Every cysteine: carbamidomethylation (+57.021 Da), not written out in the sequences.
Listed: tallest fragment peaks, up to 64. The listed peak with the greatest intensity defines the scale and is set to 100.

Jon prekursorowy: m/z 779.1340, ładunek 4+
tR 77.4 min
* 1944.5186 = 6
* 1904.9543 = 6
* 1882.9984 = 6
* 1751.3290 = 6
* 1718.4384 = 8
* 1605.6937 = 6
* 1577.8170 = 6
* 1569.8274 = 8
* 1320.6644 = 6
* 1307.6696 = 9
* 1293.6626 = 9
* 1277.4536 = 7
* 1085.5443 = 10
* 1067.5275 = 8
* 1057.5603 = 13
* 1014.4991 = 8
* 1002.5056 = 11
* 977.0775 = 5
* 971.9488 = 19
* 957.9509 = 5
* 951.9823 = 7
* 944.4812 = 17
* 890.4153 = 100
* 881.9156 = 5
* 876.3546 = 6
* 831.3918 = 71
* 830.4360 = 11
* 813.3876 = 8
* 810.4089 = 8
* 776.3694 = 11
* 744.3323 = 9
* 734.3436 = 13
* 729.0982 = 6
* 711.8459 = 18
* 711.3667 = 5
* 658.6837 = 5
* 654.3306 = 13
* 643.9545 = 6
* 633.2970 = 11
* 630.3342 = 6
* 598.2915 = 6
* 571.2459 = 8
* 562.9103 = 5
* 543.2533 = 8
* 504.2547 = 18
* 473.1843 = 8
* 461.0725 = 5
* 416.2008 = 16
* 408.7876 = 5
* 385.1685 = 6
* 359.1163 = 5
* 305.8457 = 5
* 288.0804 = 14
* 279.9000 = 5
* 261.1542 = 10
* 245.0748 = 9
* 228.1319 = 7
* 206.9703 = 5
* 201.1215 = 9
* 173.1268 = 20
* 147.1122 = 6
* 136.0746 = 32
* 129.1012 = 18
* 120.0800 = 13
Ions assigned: {"y1": 147.1122, "y2": 261.1542, "y4": 504.2547, "y5": 633.2970, "y6": 734.3436, "y7": 831.3918, "y7++": 416.2008, "y8": 944.4812, "y9": 1057.5603, "b3": 288.0804, "b4": 359.1163, "b12": 1307.6696, "b12++": 654.3306, "b13++": 711.8459, "b14++": 776.3694, "b16++": 890.4153, "b17++": 971.9488, "y1-H2O": 129.1012, "y7-H2O": 813.3876, "b16-NH3++": 881.9156, "internal SL-CO": 173.1268, "internal SL": 201.1215, "internal DE": 245.0748, "internal PTEG": 385.1685, "internal DELD": 473.1843, "internal PTEGW": 571.2459, "immonium Y": 136.0746}
Assignment: DGDAQSLKEHLIDELDYILLPTEGWNK via the M+1 peak
Probability: 90%
Calculated mass: 3111.5401 Da; Intensity explained: 66%; Cleavages seen: 15 of 26; Protein's organism: Homo sapiens

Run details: Origin (species): Homo sapiens. Sample details: clinical group: histologically normal; time: fetal; material: heart; extract: basic reversed-phase peptide fractionation; method: basic reversed-phase fractionation, LTQ Orbitrap Elite; fraction: 08. The peptides result from digestion with trypsin. Dissociation method: HCD.